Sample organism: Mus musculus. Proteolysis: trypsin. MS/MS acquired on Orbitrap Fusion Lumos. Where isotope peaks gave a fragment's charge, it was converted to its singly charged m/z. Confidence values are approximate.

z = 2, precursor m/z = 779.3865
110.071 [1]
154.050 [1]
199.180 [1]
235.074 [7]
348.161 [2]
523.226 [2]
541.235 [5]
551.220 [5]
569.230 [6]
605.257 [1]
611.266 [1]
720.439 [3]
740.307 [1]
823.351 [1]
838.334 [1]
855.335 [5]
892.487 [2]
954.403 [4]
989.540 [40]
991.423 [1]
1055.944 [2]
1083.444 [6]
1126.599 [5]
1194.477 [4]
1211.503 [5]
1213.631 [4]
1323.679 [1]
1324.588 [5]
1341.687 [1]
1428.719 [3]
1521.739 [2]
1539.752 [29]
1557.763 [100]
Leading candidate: ESQSHPGDFVLSVR
Posterior probability: 99%
Modifications: none | Calculated mass: 1556.7583 Da | Precursor mass error: +0.1 ppm | Matched intensity: 69% | Bond coverage: 7 of 13 | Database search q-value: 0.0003 | Source protein: Tyrosine-protein phosphatase non-receptor type 11 (Ptpn11, P35235) | Location: 139-152 | Species: Mus musculus | Precursor neutral mass: 1556.758 Da
Labelled peaks:
  720.439 y6
  892.487 y8
  989.540 y9
  1126.599 y10
  1213.631 y11
  1341.687 y12
  1428.719 y13
  569.230 b5
  838.334 b8
  1323.679 y12-H2O
  551.220 b5-H2O
  541.235 a5
  1557.763 p
  110.071 H immonium